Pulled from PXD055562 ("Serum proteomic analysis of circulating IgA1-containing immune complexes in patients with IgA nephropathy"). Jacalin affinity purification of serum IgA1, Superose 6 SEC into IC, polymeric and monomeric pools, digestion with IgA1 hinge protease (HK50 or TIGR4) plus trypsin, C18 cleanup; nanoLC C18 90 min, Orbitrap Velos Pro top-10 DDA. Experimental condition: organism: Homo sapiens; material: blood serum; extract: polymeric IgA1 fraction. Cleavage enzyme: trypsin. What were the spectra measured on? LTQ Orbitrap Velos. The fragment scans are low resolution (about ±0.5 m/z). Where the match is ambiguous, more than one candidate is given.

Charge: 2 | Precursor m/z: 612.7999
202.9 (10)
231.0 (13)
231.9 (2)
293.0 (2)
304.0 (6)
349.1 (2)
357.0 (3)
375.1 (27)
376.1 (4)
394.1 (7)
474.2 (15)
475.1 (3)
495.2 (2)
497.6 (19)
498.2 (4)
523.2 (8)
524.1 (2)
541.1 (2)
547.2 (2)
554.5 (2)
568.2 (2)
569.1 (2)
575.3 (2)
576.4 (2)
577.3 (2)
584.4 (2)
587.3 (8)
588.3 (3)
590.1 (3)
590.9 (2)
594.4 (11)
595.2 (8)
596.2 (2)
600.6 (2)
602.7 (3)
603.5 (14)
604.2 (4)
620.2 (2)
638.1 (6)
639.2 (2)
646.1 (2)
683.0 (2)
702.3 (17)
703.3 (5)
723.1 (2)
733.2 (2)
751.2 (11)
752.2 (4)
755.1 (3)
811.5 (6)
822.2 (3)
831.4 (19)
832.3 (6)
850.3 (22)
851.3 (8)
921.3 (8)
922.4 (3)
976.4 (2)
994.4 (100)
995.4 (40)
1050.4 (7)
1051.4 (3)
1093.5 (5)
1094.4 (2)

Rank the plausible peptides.
MVYEDLVAER
Confidence: firm, 99%

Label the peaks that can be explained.
202.9 = a2, 231.0 = b2, 304.0 = y2, 375.1 = y3, 394.1 = b3, 474.2 = y4, 475.1 = y4 iso1, 495.2 = a4, 497.6 = y8(2+), 523.2 = b4, 524.1 = b4 iso1, 547.2 = y9(2+), 587.3 = y5, 588.3 = y5 iso1, 603.5 = precursor-18(2+), 620.2 = b5-18, 638.1 = b5, 639.2 = b5 iso1, 702.3 = y6, 703.3 = y6 iso1, 733.2 = b6-18, 751.2 = b6, 752.2 = b6 iso1, 831.4 = y7, 850.3 = b7, 851.3 = b7 iso1, 921.3 = b8, 922.4 = b8 iso1, 976.4 = y8-18, 994.4 = y8, 995.4 = y8 iso1, 1050.4 = b9, 1051.4 = b9 iso1, 1093.5 = y9, 1094.4 = y9 iso1